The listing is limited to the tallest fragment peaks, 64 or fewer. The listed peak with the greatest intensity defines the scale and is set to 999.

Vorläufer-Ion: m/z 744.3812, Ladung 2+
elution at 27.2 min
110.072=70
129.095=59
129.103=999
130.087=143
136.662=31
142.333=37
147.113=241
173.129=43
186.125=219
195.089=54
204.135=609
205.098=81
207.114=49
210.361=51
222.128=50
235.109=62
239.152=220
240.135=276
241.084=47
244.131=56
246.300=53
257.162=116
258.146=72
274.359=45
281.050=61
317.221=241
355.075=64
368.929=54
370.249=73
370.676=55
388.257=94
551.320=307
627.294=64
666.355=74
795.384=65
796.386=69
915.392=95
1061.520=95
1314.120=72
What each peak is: 147.113 [y1+], 204.135 [y2+], 317.221 [y3+], 388.257 [y4+], 551.320 [y5+], 666.355 [y6+], 795.384 [y7+], 257.162 [b2+], 370.249 [b3+], 129.103 [y1-H2O+], 130.087 [y1-NH3+], 186.125 [y2-H2O+], 239.152 [b2-H2O+], 240.135 [b2-NH3+], 195.089 [internal GH], 207.114 [internal YA-CO], 235.109 [internal YA], 110.072 [H immonium]
Leading candidate: KQLGHEEDYALGK
Confidence: 99%
Other contenders: n/a
Modified residues: none; Elemental formula: C65H102N18O22; Calculated mass: 1486.7416 Da; Error: +4.2 ppm; Precursor neutral mass: 1486.748 Da; Residues whose order the peaks leave open: K1-Q2, G4-E6

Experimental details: Sample species: Homo sapiens. Fragmentation: HCD.